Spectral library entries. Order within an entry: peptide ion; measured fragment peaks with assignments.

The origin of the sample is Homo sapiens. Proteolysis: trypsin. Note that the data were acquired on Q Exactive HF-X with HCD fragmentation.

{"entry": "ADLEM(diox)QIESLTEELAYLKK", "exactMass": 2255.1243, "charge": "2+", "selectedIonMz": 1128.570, "mz": [155.081, 159.091, 167.081, 175.118, 185.091, 190.053, 201.122, 212.102, 220.394, 238.118, 242.184, 243.133, 275.069, 275.208, 281.124, 292.095, 300.157, 304.096, 334.148, 352.158, 388.292, 401.148, 403.128, 405.178, 406.163, 411.186, 421.137, 429.198, 470.169, 521.187, 534.220, 541.205, 551.353, 574.212, 592.228, 609.259, 622.392, 703.258, 720.285, 735.471, 788.344, 833.366, 864.517, 914.465, 962.407, 993.565, 1035.525, 1036.497, 1094.605, 1119.555, 1207.695, 1240.085, 1294.722, 1295.682, 1296.648, 1405.712, 1414.148, 1423.760, 1536.855, 1538.819, 1664.878, 1717.791, 1803.278, 1827.909], "y": [10, 10, 16, 16, 12, 51, 9, 14, 12, 15, 12, 22, 13, 35, 25, 33, 25, 44, 13, 18, 32, 9, 19, 12, 24, 12, 21, 26, 17, 10, 22, 15, 43, 9, 33, 21, 35, 12, 50, 15, 9, 29, 17, 13, 14, 20, 16, 10, 59, 13, 25, 12, 67, 48, 20, 14, 20, 100, 43, 12, 15, 9, 28, 17], "ann": ["", "", "", "", "", "", "int SL", "", "", "", "int LK", "int LE", "", "y2", "", "int M(diox)Q", "b3", "", "", "", "y3", "", "int EM(diox)Q-H2O", "int M(diox)QI", "int LEM(diox)", "b4-H2O", "int EM(diox)Q", "b4", "", "int DLEM(diox)", "int LEM(diox)Q", "", "y4", "b5-H2O", "b5", "", "y5", "b6-NH3", "b6", "y6", "", "b7", "y7", "y15++", "b8", "y8", "y17++", "", "y9", "precursor-H2O++", "y10", "", "y11", "", "", "", "", "y12", "y13", "", "y14", "", "", "y15"]}
Match probability: 0.90